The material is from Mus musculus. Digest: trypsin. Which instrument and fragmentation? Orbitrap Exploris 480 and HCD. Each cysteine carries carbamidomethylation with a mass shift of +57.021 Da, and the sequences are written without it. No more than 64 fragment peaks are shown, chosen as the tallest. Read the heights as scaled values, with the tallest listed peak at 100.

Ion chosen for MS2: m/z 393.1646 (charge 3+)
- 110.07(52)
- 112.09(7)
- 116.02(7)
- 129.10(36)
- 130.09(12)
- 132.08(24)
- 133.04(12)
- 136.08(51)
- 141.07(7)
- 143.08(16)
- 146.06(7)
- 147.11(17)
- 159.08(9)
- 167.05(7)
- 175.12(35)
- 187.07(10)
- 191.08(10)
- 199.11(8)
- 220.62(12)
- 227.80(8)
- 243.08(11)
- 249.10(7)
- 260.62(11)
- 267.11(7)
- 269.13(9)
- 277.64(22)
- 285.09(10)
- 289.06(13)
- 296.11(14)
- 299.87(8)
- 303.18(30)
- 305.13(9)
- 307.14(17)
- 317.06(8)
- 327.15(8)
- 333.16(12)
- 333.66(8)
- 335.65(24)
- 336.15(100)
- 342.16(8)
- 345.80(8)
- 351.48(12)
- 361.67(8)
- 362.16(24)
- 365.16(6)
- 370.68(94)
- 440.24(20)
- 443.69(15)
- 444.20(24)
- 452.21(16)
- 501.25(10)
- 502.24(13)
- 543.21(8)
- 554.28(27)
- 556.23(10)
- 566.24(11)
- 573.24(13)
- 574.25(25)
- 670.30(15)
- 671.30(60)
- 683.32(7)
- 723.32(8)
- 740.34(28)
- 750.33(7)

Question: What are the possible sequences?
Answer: NCYGENHQR, almost certain, 99%

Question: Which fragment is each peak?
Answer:
175.12	y1+
303.18	y2+
440.24	y3+
220.62	y3++
554.28	y4+
277.64	y4++
683.32	y5+
342.16	y5++
740.34	y6+
370.68	y6++
452.21	y7++
269.13	y4-NH3++
333.16	y5-H2O++
723.32	y6-NH3+
361.67	y6-H2O++
362.16	y6-NH3++
443.69	y7-NH3++
159.08	int GE-CO
187.07	int GE
110.07	imm H
112.09	imm R-NH3
133.04	imm C(cam)
136.08	imm Y

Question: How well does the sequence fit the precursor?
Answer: With a calculated m/z of 393.1650, the error comes to -0.9 ppm.

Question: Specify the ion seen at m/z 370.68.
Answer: m/z 370.68 is identified as y6++, representing the last 6 residues (GENHQR), charge 2+.

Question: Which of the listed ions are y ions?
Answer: y1, y2, y3, y4, y5, y6 and y7.